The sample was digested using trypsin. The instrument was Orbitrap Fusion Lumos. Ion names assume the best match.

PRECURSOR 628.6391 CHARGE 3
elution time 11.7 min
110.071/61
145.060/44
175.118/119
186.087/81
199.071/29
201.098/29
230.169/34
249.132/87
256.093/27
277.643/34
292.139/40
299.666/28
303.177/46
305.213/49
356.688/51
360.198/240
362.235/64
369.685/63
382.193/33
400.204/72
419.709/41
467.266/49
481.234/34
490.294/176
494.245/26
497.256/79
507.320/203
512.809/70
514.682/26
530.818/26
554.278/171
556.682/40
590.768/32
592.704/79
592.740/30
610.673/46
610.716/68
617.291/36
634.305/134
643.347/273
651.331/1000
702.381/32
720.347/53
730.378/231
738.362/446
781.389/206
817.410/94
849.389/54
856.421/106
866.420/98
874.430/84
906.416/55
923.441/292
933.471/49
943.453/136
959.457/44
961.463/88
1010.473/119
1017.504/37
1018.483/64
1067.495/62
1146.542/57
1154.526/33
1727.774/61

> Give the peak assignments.
175.12 [y1], 303.18 [y2], 360.20 [y3], 497.26 [y4], 249.13 [y4²⁺], 554.28 [y5], 277.64 [y5²⁺], 651.33 [y6], 738.36 [y7], 369.69 [y7²⁺], 866.42 [y8], 923.44 [y9], 1010.47 [y10], 1067.50 [y11], 1154.53 [y12], 362.24 [b1], 490.29 [b2], 643.35 [b3], 730.38 [b4], 817.41 [b5], 874.43 [b6], 961.46 [b7], 481.23 [b7²⁺], 1018.48 [b8], 1146.54 [b9], 617.29 [b10²⁺], 634.31 [y6-NH3], 720.35 [y7-H2O], 849.39 [y8-NH3], 906.42 [y9-NH3], 356.69 [b4-H2O²⁺], 400.20 [b5-H2O²⁺], 856.42 [b6-H2O], 943.45 [b7-H2O], 702.38 [a4], 933.47 [a7], 145.06 [internal SG], 186.09 [internal GQ], 292.14 [internal PGH], 110.07 [imm. H], 305.21 [whole tag]

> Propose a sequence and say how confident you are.
(+304.21)-GQH(+15.99)SSGSGQSPGHGQR (90%)